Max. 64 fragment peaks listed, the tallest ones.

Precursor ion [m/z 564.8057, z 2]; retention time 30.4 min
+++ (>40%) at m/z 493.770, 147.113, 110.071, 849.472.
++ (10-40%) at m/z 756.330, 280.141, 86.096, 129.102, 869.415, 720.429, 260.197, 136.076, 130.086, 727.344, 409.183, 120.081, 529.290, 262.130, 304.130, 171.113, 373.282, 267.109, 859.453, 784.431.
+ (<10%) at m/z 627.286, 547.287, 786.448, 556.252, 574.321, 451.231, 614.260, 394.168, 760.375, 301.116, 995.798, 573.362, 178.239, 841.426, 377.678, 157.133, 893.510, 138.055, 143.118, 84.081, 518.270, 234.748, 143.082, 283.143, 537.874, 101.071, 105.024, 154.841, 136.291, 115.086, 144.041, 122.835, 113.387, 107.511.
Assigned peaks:
y1 +K	147.113
y2 +L	260.197
y3 +L	373.282
y5 +AE	573.362
y6 +F	720.429
y7 +E	849.472
y8^2 +H	493.770
y9^2 +A	529.290
b2 +AA	143.082
b3 +H	280.141
b4 +E	409.183
b5 +F	556.252
b6 +A	627.286
b7 +E	756.330
b8 +L	869.415
y1-H2O	129.102
y1-NH3	130.086
b3-H2O	262.130
a2	115.086
a8	841.426
internal HE	267.109
Imm-K-NH3	84.081
Imm-L/I	86.096
Imm-H	110.071
Imm-F	120.081
Peptide: AAHEFAELLK
Conf.: secure, 99%
PTMs: none | Chemical formula: C52H81N13O15 | Precursor mass error: -0.6 ppm | Explained intensity: 69% | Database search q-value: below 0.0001 | Neutral mass: 1127.597 Da | Order not shown by the fragments: none

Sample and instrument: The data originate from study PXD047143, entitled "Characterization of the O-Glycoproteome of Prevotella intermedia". Material from Prevotella intermedia ATCC 25611 = DSM 20706 was analysed. Conditions of this sample: strain: ATCC 25611. Protein cleavage by trypsin. Acquisition instrument: Orbitrap Fusion Lumos.